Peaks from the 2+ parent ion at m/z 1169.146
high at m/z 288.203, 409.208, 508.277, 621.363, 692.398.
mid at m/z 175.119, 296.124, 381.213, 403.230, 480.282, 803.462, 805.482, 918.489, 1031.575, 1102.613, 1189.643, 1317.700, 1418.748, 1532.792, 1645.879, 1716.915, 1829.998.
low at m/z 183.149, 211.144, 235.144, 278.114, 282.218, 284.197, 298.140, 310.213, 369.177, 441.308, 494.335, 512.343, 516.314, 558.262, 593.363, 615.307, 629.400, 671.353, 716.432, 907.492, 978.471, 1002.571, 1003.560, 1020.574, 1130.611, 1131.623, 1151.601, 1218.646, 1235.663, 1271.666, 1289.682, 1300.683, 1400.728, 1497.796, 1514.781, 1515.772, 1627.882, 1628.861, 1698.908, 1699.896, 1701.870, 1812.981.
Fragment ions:
ion	m/z
y1	175.119
internal PL-CO	183.149
internal PL	211.144
b3-H2O	278.114
internal VLA	284.197
y2	288.203
b3	296.124
internal PLV	310.213
a4	381.213
y3	403.230
b4	409.208
a5	480.282
internal PLVLA	494.335
b5	508.277
y4	516.314
a6	593.363
b6	621.363
y5	629.400
b7	692.398
y6	716.432
y7	803.462
b8	805.482
y8	918.489
b10-H2O	1002.571
b10	1020.574
y9	1031.575
y10	1102.613
b11-H2O	1130.611
b11-H2O M+1	1131.623
y11	1189.643
b12-NH3	1218.646
b12	1235.663
b13-NH3	1289.682
y12-NH3	1300.683
y12	1317.700
y13-H2O	1400.728
y13	1418.748
y14-H2O	1514.781
y14-NH3	1515.772
y14	1532.792
y15-NH3	1628.861
y15	1645.879
y16-H2O	1698.908
y16-NH3	1699.896
y16	1716.915
y17-NH3	1812.981
y17	1829.998
First choice: [-17.0265]-QSPLVLALNTQSAIDSSLIDLR (90%)
PTMs: cyclisation to pyroglutamate on the N-terminus
Elemental formula: C102H173N27O35
Explained intensity: 95%
Backbone bonds with an ion: 19 of 21
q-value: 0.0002
Observed mass: 2336.277 Da
Residues the ladder does not order: Q1-P3

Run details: Sample conditions: organism: Synechococcus; treatment: cyanophage infection. Protease used: trypsin. MS instrument: Q Exactive | fragmentation: HCD.